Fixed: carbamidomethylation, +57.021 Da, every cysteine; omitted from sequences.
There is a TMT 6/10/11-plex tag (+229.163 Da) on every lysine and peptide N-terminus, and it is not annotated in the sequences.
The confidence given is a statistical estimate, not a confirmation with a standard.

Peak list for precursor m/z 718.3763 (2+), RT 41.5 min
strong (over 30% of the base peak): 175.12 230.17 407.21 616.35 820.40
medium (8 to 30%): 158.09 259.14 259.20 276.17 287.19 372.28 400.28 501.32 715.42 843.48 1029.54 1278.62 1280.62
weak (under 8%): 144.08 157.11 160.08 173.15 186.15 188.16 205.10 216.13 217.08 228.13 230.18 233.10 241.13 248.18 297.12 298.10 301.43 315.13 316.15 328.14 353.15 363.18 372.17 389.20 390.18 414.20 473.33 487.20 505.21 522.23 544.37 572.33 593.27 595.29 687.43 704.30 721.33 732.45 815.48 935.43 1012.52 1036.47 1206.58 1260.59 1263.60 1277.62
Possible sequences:
* GLTDVQADMTR - 99%
Formula: C56[13C]4H103N16[15N]O21S
Mass error: +2.8 ppm
Intensity explained: 82%
Cleavages seen: 10 of 10
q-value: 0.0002
Species: Mus musculus
Residues whose order the peaks leave open: none
Peaks accounted for: y1-H2O = 157.11; y1-NH3 = 158.09; y1 = 175.12; internal-MT-CO = 205.10; internal-TD = 217.08; internal-VQ = 228.13; tag ion = 230.17; internal-MT = 233.10; y2-NH3 = 259.14; a1 = 259.20; y2 = 276.17; b1 = 287.19; internal-QAD = 315.13; internal-TDV = 316.15; a2 = 372.28; y3-H2O = 389.20; y3-NH3 = 390.18; b2 = 400.28; y3 = 407.21; internal-DVQA = 414.20; a3 = 473.33; b3 = 501.32; y4-NH3 = 505.21; y4 = 522.23; y5 = 593.27; b4 = 616.35; a5 = 687.43; y6-NH3 = 704.30; b5 = 715.42; y6 = 721.33; a6 = 815.48; y7 = 820.40; b6 = 843.48; y8 = 935.43; b8-NH3 = 1012.52; b8 = 1029.54; y9 = 1036.47

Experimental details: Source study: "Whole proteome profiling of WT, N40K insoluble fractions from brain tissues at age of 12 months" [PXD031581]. This sample is of Mus musculus origin. The sample: run type: fraction series; material: hippocampus; time: 12 months of age; extract: RIPA-insoluble fraction (8 M urea, 2% SDS); tmt mix: wild type and N40K transgenic; fraction: 35. Protease for the digest: trypsin. Mass spectrometer Q Exactive HF, fragmentation HCD.